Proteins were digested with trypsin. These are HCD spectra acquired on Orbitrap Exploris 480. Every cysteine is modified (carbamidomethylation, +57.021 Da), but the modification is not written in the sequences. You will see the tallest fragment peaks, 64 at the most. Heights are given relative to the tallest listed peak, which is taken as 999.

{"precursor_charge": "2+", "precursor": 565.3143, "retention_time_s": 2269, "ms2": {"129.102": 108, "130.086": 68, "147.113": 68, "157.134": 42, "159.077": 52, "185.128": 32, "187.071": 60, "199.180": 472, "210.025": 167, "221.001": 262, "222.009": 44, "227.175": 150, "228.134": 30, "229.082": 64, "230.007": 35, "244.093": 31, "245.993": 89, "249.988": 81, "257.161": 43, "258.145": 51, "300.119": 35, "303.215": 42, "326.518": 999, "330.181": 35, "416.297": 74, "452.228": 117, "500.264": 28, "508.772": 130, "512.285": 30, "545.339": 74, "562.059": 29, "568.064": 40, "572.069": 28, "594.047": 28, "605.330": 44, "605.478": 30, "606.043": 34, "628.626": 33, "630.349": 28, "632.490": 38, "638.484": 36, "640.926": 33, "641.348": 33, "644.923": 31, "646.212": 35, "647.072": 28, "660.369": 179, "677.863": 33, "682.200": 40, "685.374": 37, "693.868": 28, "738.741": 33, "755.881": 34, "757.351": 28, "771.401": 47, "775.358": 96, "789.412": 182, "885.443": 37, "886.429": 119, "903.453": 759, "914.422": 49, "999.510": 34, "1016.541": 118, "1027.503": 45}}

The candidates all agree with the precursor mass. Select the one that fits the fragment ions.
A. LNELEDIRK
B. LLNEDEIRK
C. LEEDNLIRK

Best fit: B
The b and y ions that match come to 7 for A, 11 for B and 5 for C.

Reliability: almost certain
Identified fragments:
mz,ion
129.10,y1-H2O
130.09,y1-NH3
147.11,y1
199.18,a2
227.18,b2
228.13,internal-LN
244.09,internal-NE
303.22,y2
416.30,y3
452.23,y7++
500.26,y8-NH3++
508.77,y8++
545.34,y4
660.37,y5
771.40,y6-H2O
789.41,y6
885.44,y7-H2O
886.43,y7-NH3
903.45,y7
999.51,y8-NH3
1016.54,y8